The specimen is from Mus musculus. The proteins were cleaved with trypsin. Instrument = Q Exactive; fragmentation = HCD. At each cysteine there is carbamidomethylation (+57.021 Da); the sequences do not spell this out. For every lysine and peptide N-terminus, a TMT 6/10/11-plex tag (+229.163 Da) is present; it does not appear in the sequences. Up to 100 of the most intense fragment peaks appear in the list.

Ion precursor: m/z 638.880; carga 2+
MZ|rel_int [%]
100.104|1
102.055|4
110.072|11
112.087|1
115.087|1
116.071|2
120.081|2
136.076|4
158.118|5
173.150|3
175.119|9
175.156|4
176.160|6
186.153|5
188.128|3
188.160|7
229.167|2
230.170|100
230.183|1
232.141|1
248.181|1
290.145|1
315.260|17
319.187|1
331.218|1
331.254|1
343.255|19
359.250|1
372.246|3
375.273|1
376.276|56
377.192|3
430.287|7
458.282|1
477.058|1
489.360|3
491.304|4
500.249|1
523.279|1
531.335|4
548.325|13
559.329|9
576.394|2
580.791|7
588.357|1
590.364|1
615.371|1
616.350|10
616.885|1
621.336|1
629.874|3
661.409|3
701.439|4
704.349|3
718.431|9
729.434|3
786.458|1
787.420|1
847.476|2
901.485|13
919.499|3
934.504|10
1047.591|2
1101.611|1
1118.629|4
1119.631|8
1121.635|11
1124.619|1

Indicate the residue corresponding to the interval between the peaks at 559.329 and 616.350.
Measured gap 57.021 versus residue mass 57.021: a match to glycine (G).

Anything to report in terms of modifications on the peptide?
No.

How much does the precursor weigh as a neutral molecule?
M = (m/z − 1.00728) × 2 = 1275.745 Da.

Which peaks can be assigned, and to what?
376.28 y(1) +K | 491.30 y(2) +D | 548.33 y(3) +G | 661.41 y(4) +I | 718.43 y(5) +G | 847.48 y(6) +E | 934.50 y(7) +S | 343.26 b(1) +I | 430.29 b(2) +S | 559.33 b(3) +E | 616.35 b(4) +G | 729.43 b(5) +I | 786.46 b(6) +G | 901.49 b(7) +D | 359.25 y(1)-NH3 | 315.26 a(1) | 531.34 a(3) | 588.36 a(4) | 701.44 a(5) | 629.87 parent-H2O^2 | 102.06 immonium E | 230.17 tag ion

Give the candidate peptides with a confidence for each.
ISEGIGDK (almost certain, 99%)

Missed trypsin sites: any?
No, none.

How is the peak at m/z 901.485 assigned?
That peak, m/z 901.485, is b(7): the first 7 residues (ISEGIGD), charge 1+.

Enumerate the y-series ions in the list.
y1, y2, y3, y4, y5, y6 and y7.